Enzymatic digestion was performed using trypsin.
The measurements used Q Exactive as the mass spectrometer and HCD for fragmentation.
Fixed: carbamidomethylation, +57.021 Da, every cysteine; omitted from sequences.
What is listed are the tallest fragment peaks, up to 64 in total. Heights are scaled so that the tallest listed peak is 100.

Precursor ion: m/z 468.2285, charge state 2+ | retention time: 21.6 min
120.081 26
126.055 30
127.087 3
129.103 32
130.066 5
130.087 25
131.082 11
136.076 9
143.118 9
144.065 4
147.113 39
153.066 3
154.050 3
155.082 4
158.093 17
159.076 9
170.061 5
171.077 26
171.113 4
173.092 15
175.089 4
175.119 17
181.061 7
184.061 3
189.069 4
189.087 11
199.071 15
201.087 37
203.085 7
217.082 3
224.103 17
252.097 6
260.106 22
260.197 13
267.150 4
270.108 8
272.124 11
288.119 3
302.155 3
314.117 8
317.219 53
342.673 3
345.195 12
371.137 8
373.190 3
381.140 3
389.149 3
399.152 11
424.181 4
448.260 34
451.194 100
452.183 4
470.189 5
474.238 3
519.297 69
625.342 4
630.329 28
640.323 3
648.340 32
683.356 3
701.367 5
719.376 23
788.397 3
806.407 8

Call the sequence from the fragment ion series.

The precursor is at m/z 468.2285, its charge is 2+, and its neutral mass is 934.442 Da.

y fragments, read from the C-terminus, starting with one water and one proton (19.018):
y1 147.113: +128.095 = K
y2 260.197: +113.084 = L/I
y3 317.219: +57.022 = G
y4 448.260: +131.041 = M
y5 519.297: +71.037 = A
y6 648.340: +129.043 = E
y7 719.376: +71.036 = A
y8 806.407: +87.031 = S
What is left from the last y ion to MH+: 129.04 = E

With a proton (1.007) as the starting point, the b ladder from the N-terminus reads:
b2 217.082: +216.075 = maybe D + T, or E + S; order not shown
b3 288.119: +71.037 = A

With a calculated mass of 934.443 Da, ESAEAMGLK is the matched peptide. Telling L from I takes more than these masses.

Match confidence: confident, 99%
Ions assigned: 147.113 y1; 260.197 y2; 317.219 y3; 448.260 y4; 519.297 y5; 648.340 y6; 719.376 y7; 806.407 y8; 217.082 b2; 288.119 b3; 129.103 y1-H2O; 130.087 y1-NH3; 630.329 y6-H2O; 701.367 y7-H2O; 788.397 y8-H2O; 199.071 b2-H2O; 270.108 b3-H2O; 399.152 b4-H2O; 470.189 b5-H2O; 189.087 a2; 131.082 SA-CO internal; 143.118 GL-CO internal; 159.076 SA internal; 171.113 GL internal; 173.092 AE-CO internal; 175.089 AM-CO internal; 189.069 MG internal; 201.087 AE internal; 203.085 AM internal; 260.106 AMG internal; 272.124 AEA internal; 302.155 MGL internal; 373.190 AMGL internal; 389.149 EAMG internal